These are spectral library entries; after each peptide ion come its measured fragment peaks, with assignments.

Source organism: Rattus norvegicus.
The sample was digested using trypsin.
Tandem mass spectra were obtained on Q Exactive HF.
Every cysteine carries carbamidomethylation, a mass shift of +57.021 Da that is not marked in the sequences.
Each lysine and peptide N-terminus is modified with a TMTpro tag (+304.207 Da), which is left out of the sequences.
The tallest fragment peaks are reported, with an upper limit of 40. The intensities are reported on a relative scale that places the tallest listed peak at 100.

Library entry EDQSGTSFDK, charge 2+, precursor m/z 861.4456
138.055 = 3
230.170 = 9
233.180 = 6
305.214 = 8 = intact tag
323.225 = 3
388.288 = 4
434.257 = 10 = b1
451.320 = 21 = y1
549.284 = 20 = b2
566.346 = 7 = y2
649.347 = 2 = a3
677.342 = 8 = b3
713.415 = 6 = y3
733.376 = 2
764.374 = 7 = b4
800.447 = 9 = y4
821.396 = 5 = b5
834.426 = 5
901.493 = 4 = y5
922.442 = 3 = b6
923.446 = 4 = b6 iso1
958.516 = 8 = y6
1009.475 = 5 = b7
1045.549 = 7 = y7
1111.434 = 2
1157.574 = 4
1173.607 = 8 = y8
1271.571 = 20 = b9
1288.637 = 6 = y9
1290.582 = 3
1417.674 = 4
1490.715 = 5
1493.724 = 4
1528.727 = 3
1543.730 = 9
1547.743 = 13
1561.747 = 56
1565.760 = 56
1704.868 = 9
1722.883 = 100
Estimated confidence: high, 99%

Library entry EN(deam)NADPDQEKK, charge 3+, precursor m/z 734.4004
230.170 = 15
233.180 = 11
305.214 = 11 = intact tag
323.225 = 7
434.257 = 10 = b1
451.320 = 13 = y1
549.284 = 15 = b2
663.327 = 12 = b3
849.390 = 99 = b5
883.622 = 10 = y2
902.491 = 5 = int. PDQEK
963.561 = 6
980.586 = 8
984.598 = 6
1061.469 = 19 = b7
1140.723 = 26 = y4
1174.647 = 5
1178.658 = 6
1192.667 = 44
1195.677 = 57
1307.795 = 10
1309.808 = 11
1352.803 = 100 = y6
1467.925 = 23
1652.908 = 7 = y9
1750.877 = 6 = b10
1815.903 = 5
1861.891 = 6
1869.914 = 9
1879.910 = 28
1886.934 = 26
1896.976 = 6
1971.018 = 8
2023.029 = 17
2027.040 = 15
2040.047 = 62
2044.060 = 97
2069.049 = 6
2183.168 = 7
2201.187 = 89 = p
Estimated confidence: high, 98%

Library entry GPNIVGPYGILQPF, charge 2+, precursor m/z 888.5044
120.081 = 5 = imm(F)
136.076 = 3 = imm(Y)
155.081 = 4 = int. GP
166.086 = 10 = y1
181.097 = 2
209.092 = 3
233.128 = 11 = int. PY-CO
242.150 = 4 = int. LQ
261.123 = 4 = int. PY
263.139 = 64 = y2
290.150 = 8
318.145 = 18 = int. GPY
347.171 = 4
348.256 = 5
362.236 = 6 = b1
373.187 = 9 = y3-H2O
374.171 = 2 = y3-NH3
375.166 = 11 = int. GPYG
403.234 = 5
431.229 = 3 = int. PYGI
460.255 = 9
488.250 = 5
573.332 = 20 = b3
601.334 = 3
658.421 = 18 = a4
686.415 = 56 = b4
757.489 = 7 = a5
784.482 = 3
785.484 = 100 = b5
841.503 = 2
842.505 = 77 = b6
939.558 = 3 = b7
1074.626 = 6 = a8
1102.621 = 12 = b8
1159.643 = 30 = b9
1244.732 = 5 = a10
1272.727 = 13 = b10
1385.812 = 7 = b11
1402.837 = 3
1513.869 = 3 = b12
Estimated confidence: high, 99%